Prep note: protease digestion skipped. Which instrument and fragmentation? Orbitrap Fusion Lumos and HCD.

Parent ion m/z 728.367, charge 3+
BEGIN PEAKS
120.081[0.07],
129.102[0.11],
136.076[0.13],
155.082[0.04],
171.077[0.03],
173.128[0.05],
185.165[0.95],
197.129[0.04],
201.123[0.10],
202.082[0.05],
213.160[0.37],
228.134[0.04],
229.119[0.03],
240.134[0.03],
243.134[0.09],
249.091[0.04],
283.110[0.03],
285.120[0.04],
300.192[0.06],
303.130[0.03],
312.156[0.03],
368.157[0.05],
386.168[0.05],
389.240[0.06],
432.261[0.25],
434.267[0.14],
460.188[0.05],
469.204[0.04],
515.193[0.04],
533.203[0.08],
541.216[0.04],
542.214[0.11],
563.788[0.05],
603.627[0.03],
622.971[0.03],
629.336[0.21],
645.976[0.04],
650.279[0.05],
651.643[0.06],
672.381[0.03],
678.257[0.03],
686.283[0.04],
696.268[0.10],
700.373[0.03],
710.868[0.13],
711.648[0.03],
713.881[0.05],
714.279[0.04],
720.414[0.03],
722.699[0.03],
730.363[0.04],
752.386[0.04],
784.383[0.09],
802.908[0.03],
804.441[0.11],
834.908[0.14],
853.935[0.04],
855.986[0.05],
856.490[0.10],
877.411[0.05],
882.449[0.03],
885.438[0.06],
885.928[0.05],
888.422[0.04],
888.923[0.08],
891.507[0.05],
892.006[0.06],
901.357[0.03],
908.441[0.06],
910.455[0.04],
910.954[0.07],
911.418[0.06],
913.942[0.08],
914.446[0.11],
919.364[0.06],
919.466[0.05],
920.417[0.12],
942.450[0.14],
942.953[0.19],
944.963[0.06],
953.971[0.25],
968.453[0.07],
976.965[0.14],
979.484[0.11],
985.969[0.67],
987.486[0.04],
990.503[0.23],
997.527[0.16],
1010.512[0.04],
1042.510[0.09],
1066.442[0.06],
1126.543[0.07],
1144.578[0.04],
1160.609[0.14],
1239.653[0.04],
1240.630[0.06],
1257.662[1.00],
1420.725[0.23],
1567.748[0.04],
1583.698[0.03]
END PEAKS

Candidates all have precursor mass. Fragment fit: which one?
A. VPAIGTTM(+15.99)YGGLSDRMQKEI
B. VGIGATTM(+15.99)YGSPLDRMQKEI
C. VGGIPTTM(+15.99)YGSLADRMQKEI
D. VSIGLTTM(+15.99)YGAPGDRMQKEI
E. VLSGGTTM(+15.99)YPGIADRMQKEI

E.

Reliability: secure, 99%
Matched peaks: 136.076 is immonium Y | 155.082 is int(PG) | 173.128 is int(LS-28) | 185.165 is a2 | 201.123 is int(LS) | 202.082 is int(SGG) | 213.160 is b2 | 243.134 is y2-18 | 249.091 is int(TM(+15.99)) | 300.192 is b3 | 303.130 is int(SGGT) | 389.240 is y3 | 629.336 is y11^2 | 710.868 is y12^2 | 752.386 is y13-64^2 | 784.383 is y13^2 | 802.908 is y14-64^2 | 804.441 is y6 | 834.908 is y14^2 | 885.438 is y15^2 | 888.923 is b17-18^2 | 910.455 is y17-64^2 | 910.954 is y17-64^2 iso1 | 913.942 is y16^2 | 914.446 is y16^2 iso1 | 919.466 is y7 | 942.450 is y17^2 | 942.953 is y17^2 iso1 | 953.971 is y18-64^2 | 976.965 is y18-18^2 | 985.969 is y18^2 | 990.503 is y8 | 1010.512 is y19-64^2 | 1042.510 is y19^2 | 1160.609 is y10 | 1239.653 is y11-18 | 1240.630 is y11-17 | 1257.662 is y11 | 1420.725 is y12 | 1567.748 is y13